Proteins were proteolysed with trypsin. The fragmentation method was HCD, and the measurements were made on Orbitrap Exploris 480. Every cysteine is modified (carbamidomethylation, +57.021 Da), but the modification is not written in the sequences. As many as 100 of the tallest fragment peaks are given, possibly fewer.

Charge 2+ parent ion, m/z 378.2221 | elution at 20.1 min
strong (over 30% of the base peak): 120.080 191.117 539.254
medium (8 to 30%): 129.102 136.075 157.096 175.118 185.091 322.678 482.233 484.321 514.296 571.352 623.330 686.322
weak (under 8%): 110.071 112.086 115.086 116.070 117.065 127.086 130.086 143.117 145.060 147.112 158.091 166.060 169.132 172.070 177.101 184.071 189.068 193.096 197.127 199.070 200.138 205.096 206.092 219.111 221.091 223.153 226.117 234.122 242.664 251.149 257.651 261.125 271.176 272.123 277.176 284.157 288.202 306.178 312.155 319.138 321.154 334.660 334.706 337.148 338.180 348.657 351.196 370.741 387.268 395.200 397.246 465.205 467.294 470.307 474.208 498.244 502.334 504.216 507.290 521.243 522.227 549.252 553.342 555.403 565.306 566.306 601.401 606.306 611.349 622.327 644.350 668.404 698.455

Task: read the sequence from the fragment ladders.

The 2+ precursor at m/z 378.2221 corresponds to a neutral mass of 754.430 Da.

Start at 19.018 (water plus a proton) and follow the y series from the C-terminus:
y1 175.118: +156.100 = R
y2 288.202: +113.084 = L/I
y3 387.268: +99.066 = V
y4 484.321: +97.053 = P
y5 571.352: +87.031 = S
y6 668.404: +97.052 = P
Going from the last y ion to the whole peptide (MH+): 87.03 = S

b series read N-terminus first; origin at a proton (1.007):
b2 185.091: +184.084 = a gap (could be P + S, in either order)
b3 272.123: +87.032 = S

Peptide match SPSPVLR; calc. mass 754.434 Da. The steps do not tell L from I, so the letters chosen there are not shown by the ladders.

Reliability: 99%
Matched peaks: 175.118 [y1], 288.202 [y2], 387.268 [y3], 484.321 [y4], 242.664 [y4^2], 571.352 [y5], 668.404 [y6], 334.706 [y6^2], 185.091 [b2], 272.123 [b3], 158.091 [y1-17], 271.176 [y2-17], 467.294 [y4-17], 553.342 [y5-18], 277.176 [y5-18^2], 157.096 [a2], 112.086 [Imm-R-17]
Likely also present: AFGSGYR, charge 2, m/z 379.18; its peaks: 219.111 [b2], 338.180 [y2], 395.200 [y3], 482.233 [y4], 539.254 [y5], 686.322 [y6]